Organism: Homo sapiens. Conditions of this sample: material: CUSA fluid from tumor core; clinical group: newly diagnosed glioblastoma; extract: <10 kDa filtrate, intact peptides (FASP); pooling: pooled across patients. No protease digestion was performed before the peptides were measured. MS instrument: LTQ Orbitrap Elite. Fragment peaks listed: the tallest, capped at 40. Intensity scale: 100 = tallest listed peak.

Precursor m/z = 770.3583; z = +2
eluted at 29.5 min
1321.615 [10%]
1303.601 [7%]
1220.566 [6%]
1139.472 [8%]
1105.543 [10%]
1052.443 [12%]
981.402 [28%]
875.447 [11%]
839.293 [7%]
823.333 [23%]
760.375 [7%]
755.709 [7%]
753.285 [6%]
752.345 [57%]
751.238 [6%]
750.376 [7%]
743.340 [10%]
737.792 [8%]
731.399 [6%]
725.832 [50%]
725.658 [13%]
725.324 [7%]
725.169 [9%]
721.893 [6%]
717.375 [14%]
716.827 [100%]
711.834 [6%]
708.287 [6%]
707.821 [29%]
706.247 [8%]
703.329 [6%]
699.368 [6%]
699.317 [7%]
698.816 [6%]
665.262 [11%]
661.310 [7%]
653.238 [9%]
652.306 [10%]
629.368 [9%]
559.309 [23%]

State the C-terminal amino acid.
That is alanine (A).

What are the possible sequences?
1) IVTSSAGTGTTEDTEA [high]

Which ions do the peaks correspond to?
981.402 = y10; 559.309 = b6; 823.333 = y8; 717.375 = b8; 1052.443 = y11; 875.447 = b10; 665.262 = y6; 1105.543 = b12; 1321.615 = b14; 1139.472 = y12; 1303.601 = b14-H2O; 1220.566 = b13; 699.368 = b8-H2O

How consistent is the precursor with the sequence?
The calculated value is m/z 770.3547, and the resulting error is +4.7 ppm.